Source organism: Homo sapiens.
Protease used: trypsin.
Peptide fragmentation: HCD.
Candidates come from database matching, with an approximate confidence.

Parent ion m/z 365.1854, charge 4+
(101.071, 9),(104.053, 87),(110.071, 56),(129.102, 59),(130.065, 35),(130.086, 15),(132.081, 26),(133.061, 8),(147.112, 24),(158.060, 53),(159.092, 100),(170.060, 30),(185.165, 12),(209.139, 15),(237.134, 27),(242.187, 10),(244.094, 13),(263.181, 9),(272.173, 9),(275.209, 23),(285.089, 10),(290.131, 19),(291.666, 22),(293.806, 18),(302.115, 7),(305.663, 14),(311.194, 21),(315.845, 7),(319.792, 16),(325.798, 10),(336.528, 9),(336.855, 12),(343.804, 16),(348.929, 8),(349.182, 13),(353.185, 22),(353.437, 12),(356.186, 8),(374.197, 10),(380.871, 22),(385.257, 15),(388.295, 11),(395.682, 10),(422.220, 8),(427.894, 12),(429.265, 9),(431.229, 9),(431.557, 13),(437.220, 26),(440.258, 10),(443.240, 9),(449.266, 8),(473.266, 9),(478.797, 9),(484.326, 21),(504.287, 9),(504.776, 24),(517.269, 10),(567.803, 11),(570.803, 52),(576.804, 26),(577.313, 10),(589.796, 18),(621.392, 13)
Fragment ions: y1 at 147.112, y2 at 275.209, y3 at 388.295, y4++ at 263.181, y7++ at 449.266, y9++ at 570.803, y9+++ at 380.871, y1-H2O at 129.102, y1-NH3 at 130.086, y7-H2O++ at 440.258, y8-H2O++ at 504.287, y8-NH3++ at 504.776, a2 at 290.131, imm Q at 101.071, imm M at 104.053, imm H at 110.071, imm W at 159.092
Match: MWDQEKDHLKK
Assignment confidence: 0.99
Modified residues: none
Chemical formula: C64H100N18O19S
Monoisotopic mass: 1456.7133 Da
Precursor error: -0.5 ppm
Intensity explained: 43%
Bonds covered: 6 of 10
Protein: NADPH-dependent 3-demethoxyubiquinone 3-hydroxylase, mitochondrial (COQ7, Q99807)
Residues: 86-96
Species: Homo sapiens
Observed mass: 1456.712 Da
Order taken from the database: M1-W2, D3-Q4, E5-D7